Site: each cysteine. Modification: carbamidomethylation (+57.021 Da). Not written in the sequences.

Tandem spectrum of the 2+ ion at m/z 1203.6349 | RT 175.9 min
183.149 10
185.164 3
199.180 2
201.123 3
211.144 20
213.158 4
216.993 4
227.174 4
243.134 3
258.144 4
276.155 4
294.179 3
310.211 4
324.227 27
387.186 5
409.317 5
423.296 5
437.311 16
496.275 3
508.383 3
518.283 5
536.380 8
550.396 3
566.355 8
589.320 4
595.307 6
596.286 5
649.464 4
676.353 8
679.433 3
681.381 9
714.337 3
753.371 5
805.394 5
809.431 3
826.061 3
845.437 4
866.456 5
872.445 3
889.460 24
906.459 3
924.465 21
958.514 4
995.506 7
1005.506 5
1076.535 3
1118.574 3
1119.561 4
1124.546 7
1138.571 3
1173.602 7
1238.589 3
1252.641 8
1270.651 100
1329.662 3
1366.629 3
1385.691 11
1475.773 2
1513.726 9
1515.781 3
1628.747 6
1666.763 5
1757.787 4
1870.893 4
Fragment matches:
y12: 1270.651
internal PLL: 324.227
internal PL: 211.144
internal PLLL: 437.311
y13: 1385.691
internal PL-28: 183.149
internal PLLLED: 681.381
y15: 1513.726
y6: 676.353
internal PLLLE: 566.355
y12-18: 1252.641
b5: 536.380
y11: 1173.602
internal PPASLE: 595.307
y16: 1628.747
b4: 423.296
y9: 1005.506
y3-18: 387.186
y7: 805.394
y4: 518.283
b6: 649.464
y2: 276.155
y2-18: 258.144
y17: 1757.787
internal LL: 227.174
b2: 213.158
b3: 310.211
y5: 589.320
y18: 1870.893
internal SL: 201.123
y10: 1076.535
a2: 185.164
internal LE: 243.134
a5: 508.383
y22-17^2: 1138.571
internal LL-28: 199.180
Assignment: LVPLLLEDGADPPASLESALEEK
Confidence in the match: 99%
Modified residues: none | Chemical formula: C107H176N24O38 | Monoisotopic mass: 2405.2577 Da | Bonds covered: 17 of 22 | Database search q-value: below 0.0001 | Protein match: Cytoplasmic dynein 1 heavy chain 1 (dync1h1, Q2LEK1) | Protein's organism: Danio rerio | Neutral mass: 2405.255 Da | Order taken from the database: L1-V2, G9-A10, S15-L16, L20-E21, E22-K23

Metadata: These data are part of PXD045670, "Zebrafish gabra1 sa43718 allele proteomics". The sample was obtained from Danio rerio. Sample conditions: material: whole brain homogenate. Cleaved with trypsin. Instrument: Q Exactive.